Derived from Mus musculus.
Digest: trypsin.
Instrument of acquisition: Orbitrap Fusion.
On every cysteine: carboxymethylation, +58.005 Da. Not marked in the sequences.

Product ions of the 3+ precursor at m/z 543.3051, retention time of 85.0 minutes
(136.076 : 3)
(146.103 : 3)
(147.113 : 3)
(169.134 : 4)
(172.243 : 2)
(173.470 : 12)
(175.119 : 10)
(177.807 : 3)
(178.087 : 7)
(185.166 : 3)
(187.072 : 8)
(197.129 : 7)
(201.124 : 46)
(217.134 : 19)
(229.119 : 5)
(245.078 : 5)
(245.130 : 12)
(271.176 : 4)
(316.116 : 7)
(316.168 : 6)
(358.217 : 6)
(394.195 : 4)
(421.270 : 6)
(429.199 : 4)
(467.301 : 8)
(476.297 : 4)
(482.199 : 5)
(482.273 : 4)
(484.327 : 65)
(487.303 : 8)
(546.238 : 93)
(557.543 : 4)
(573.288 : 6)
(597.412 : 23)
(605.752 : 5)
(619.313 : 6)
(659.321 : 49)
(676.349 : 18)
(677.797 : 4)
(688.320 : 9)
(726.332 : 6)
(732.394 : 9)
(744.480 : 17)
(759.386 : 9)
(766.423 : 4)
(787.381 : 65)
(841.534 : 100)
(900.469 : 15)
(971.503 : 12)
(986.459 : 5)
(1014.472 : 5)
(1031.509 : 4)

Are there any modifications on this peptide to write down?
No modifications to list.

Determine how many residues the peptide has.
Length: 13 residues.

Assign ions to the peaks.
175.119 (y1 +R), 484.327 (y4 +PVL), 597.412 (y5 +L), 744.480 (y6 +F), 841.534 (y7 +P), 421.270 (y7++), 546.238 (b4), 659.321 (b5 +I), 787.381 (b6 +Q), 394.195 (b6++), 1031.509 (b8 +PF), 271.176 (y2-NH3), 467.301 (y4-NH3), 1014.472 (b8-NH3), 759.386 (a6), 169.134 (internal PV-CO), 197.129 (internal PV), 201.124 (internal DI-CO), 217.134 (internal PF-CO), 229.119 (internal DI), 245.130 (internal PF), 358.217 (internal PFL)

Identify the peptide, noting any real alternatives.
RLCDIQPFLPVLR
Confidence in the match: firm, 99%

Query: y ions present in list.
y1, y4, y5, y6 and y7.

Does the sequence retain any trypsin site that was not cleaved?
No cut occurred after R1, so the count is 1.

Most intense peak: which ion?
What appears at m/z 841.534 is y7, namely the last 7 residues (PFLPVLR), charge 1+.